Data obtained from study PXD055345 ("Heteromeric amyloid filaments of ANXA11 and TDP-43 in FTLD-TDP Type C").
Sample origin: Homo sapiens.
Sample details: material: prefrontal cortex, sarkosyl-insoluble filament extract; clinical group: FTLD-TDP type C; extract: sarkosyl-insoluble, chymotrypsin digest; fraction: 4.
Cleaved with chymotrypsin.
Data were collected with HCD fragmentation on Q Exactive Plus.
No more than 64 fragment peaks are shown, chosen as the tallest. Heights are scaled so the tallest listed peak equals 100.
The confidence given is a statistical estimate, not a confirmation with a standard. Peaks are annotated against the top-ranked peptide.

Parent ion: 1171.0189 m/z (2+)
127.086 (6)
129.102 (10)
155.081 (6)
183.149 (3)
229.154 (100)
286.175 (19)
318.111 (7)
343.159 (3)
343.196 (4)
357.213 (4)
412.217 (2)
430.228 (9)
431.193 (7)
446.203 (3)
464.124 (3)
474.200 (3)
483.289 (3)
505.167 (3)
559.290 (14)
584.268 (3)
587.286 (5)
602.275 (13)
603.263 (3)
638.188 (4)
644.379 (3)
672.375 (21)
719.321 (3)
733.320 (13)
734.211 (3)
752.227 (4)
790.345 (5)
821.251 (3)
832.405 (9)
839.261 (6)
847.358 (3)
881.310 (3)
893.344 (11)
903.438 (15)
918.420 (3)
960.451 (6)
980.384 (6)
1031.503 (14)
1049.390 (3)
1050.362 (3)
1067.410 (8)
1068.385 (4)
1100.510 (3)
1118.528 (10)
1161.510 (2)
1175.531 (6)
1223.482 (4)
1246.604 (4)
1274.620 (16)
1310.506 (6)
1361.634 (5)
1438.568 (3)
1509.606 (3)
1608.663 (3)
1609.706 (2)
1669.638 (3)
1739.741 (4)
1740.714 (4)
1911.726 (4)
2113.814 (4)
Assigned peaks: 229.154: y2 +PL, 286.175: y3 +G, 343.196: y4 +G, 430.228: y5 +S, 602.275: y7 +GD, 733.320: y8 +M, 893.344: y9 +C(cam), 980.384: y10 +S, 1067.410: y11 +S, 1223.482: y13 +GV, 1438.568: y16 +GAS, 1509.606: y17 +A, 1669.638: y18 +C(cam), 357.213: b3 +IKD, 559.290: b5 +AM, 672.375: b6 +I, 832.405: b7 +C(cam), 903.438: b8 +A, 960.451: b9 +G, 1031.503: b10 +A, 1118.528: b11 +S, 1274.620: b13 +GV, 1361.634: b14 +S, 1739.741: b17 +SC(cam)M, 412.217: y5-H2O, 584.268: y7-H2O, 1049.390: y11-H2O, 1100.510: b11-H2O, 644.379: a6, 127.086: internal GP-CO, 155.081: internal GP, 318.111: internal DAM, 431.193: internal DAMI, 446.203: internal KDAM, 464.124: internal C(cam)MGD
Match: IKDAMIC(cam)AGASGVSSC(cam)MGDSGGPL - secure, 99%
Modified residues: carbamidomethylation on C7 and carbamidomethylation on C16
Calculated mass: 2340.0218 Da
Precursor mass error: +0.6 ppm
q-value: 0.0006
Protein's organism: Bos taurus
Precursor neutral mass: 2340.023 Da
Peptide ends: one end was not made by the enzyme